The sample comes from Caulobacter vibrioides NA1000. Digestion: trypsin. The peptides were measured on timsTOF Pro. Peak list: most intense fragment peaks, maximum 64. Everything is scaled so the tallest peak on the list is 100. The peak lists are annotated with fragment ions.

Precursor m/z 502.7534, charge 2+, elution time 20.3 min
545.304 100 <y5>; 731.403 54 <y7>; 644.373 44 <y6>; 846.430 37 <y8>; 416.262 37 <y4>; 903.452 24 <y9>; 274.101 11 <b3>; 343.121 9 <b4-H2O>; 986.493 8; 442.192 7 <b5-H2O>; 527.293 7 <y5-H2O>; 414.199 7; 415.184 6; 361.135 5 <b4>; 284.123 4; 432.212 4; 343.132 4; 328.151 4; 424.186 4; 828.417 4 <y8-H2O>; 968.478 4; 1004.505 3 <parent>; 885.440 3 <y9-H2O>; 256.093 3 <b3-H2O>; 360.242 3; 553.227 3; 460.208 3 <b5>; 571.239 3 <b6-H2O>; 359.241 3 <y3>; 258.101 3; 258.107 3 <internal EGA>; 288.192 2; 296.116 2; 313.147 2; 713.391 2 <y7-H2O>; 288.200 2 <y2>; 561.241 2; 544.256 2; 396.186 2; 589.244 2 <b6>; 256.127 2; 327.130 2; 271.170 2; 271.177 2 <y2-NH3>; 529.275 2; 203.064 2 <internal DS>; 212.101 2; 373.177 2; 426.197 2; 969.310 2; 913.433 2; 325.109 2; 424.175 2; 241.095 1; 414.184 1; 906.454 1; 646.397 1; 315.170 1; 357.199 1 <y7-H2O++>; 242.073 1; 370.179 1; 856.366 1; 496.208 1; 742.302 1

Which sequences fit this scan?
TGDSVEGAIR
P(correct): 99%
Next best: none